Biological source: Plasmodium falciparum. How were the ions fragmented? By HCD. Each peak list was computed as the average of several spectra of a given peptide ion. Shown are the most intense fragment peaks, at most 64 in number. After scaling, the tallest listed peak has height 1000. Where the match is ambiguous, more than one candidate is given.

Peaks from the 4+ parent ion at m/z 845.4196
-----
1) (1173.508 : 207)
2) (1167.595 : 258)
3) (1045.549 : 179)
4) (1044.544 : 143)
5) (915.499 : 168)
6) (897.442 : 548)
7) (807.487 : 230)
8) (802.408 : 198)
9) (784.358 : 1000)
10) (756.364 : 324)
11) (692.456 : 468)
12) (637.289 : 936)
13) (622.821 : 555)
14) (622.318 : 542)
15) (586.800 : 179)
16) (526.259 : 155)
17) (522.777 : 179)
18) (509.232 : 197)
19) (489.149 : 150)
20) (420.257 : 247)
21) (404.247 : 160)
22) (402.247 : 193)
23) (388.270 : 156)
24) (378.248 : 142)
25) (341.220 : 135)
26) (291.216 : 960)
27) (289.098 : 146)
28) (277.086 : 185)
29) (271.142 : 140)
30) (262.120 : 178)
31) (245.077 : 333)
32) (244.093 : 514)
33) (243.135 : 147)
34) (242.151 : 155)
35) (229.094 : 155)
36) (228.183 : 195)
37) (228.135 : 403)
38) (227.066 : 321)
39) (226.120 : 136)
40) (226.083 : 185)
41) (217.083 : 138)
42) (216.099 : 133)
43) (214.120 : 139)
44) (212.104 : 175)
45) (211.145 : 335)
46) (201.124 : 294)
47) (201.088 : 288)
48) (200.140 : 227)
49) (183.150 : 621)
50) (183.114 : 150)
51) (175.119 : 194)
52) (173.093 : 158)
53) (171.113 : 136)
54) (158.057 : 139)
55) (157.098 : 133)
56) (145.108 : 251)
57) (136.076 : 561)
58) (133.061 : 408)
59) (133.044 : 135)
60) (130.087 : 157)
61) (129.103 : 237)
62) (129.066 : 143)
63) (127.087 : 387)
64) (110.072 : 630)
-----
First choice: [iTRAQ4plex]-GFC[Carbamidomethyl]QFIM[Oxidation]EPILNLC[Carbamidomethyl]QSIMNDDK[iTRAQ4plex]EK[iTRAQ4plex]
Confidence: good, 85%
Alternatives: n/a
Modifications: an iTRAQ 4-plex tag on the N-terminus, carbamidomethylation on C3, oxidation on M7, carbamidomethylation on C14, an iTRAQ 4-plex tag on K22 and an iTRAQ 4-plex tag on K24
Calculated mass: 3377.6493 Da
Matched intensity: 34%
Peak identities: {"291.216": "y1", "420.257": "y2", "692.456": "y3", "807.487": "y4", "404.247": "y4++", "1167.595": "y7", "509.232": "b3", "637.289": "b4", "784.358": "b5", "897.442": "b6", "402.247": "y2-H2O", "756.364": "a5", "341.220": "internal-ILN", "133.044": "immonium C(cam)", "145.108": "whole tag"}